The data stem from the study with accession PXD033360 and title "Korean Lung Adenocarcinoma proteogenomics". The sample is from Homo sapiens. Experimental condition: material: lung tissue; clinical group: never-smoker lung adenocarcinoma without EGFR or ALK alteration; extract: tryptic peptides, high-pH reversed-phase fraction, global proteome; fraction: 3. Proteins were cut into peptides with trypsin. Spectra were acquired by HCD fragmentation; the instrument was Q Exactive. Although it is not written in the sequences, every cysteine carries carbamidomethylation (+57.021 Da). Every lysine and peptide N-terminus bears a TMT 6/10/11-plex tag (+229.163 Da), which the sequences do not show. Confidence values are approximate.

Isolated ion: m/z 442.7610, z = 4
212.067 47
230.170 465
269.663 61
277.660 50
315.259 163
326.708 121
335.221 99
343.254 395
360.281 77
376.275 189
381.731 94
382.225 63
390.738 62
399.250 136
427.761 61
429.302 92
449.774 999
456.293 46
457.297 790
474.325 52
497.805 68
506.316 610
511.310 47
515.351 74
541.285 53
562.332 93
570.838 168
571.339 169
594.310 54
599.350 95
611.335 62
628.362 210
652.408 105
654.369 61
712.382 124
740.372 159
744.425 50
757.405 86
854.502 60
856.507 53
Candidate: LNNGEITQHRK
Match confidence: confident, 99%
Modifications: only the fixed ones
Calculated mass: 1767.0157 Da
Precursor error: -0.5 ppm
Intensity explained: 82%
Bonds covered: 9 of 10
Protein: C4b-binding protein alpha chain (C4BPA, P04003)
Observed mass: 1767.015 Da
Order not shown by the fragments: H9-R10
Ions assigned: 449.774 -> y5++; 457.297 -> b2; 506.316 -> y6++; 230.170 -> tag ion; 343.254 -> b1; 628.362 -> b4; 376.275 -> y1; 571.339 -> b3; 570.838 -> y7++; 315.259 -> a1; 740.372 -> b5-NH3; 399.250 -> y4++; 326.708 -> y3-NH3++; 652.408 -> y3-NH3; 335.221 -> y3++; 599.350 -> y8++; 429.302 -> a2; 757.405 -> b5; 515.351 -> y2-NH3; 497.805 -> y6-NH3++; 611.335 -> b4-NH3; 390.738 -> y4-NH3++